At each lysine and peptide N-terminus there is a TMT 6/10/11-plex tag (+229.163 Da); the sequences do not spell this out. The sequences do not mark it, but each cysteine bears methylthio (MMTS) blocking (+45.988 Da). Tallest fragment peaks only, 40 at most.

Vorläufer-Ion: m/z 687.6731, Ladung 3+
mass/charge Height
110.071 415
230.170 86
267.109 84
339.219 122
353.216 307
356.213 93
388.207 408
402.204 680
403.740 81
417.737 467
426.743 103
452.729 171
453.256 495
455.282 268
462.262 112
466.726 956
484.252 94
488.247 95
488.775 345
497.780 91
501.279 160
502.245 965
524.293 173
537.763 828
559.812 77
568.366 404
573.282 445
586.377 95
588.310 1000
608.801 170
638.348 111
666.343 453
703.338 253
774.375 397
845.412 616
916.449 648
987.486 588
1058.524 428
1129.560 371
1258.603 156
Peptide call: GS(ph)VLHEAAAAAADSPAGTR - 0.99
Monoisotopic mass: 2059.9891 Da
Error: +4.1 ppm
Intensity explained: 91%
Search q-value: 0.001
From protein: Junctophilin-1 (Jph1, Q9ET80)
Protein positions: 173-191
Observed mass: 2059.997 Da
Assigned peaks:
ion	m/z
y5	501.279
y6	588.310
y7	703.338
y8	774.375
y9	845.412
y10	916.449
y11	987.486
y12	1058.524
y13	1129.560
y14	1258.603
b4	666.343
b5^2+	402.204
b6^2+	466.726
b7^2+	502.245
b8^2+	537.763
b9^2+	573.282
b10^2+	608.801
y5-NH3	484.252
b2-H3PO4	356.213
b3-H3PO4	455.282
b4-H3PO4	568.366
b5-H3PO4^2+	353.216
b6-H3PO4^2+	417.737
b7-H3PO4^2+	453.256
b8-H3PO4^2+	488.775
b9-H3PO4^2+	524.293
b10-H3PO4^2+	559.812
a4	638.348
int. HE	267.109
Imm-H	110.071
tag ion	230.170

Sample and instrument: This one is from Mus musculus. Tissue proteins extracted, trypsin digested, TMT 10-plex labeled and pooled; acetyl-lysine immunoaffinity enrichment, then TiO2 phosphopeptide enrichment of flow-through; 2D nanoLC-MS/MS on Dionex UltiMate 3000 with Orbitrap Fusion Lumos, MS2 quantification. Sample details: strain: C57BL/6J; material: quadriceps muscle; extract: TiO2 phosphopeptide enrichment (acetyl-lysine flow-through); sex: male; mixed groups: young, aged, aged + Corylin, pooled reference. Cleavage enzyme: trypsin. Mass spectrometer used: Orbitrap Fusion Lumos.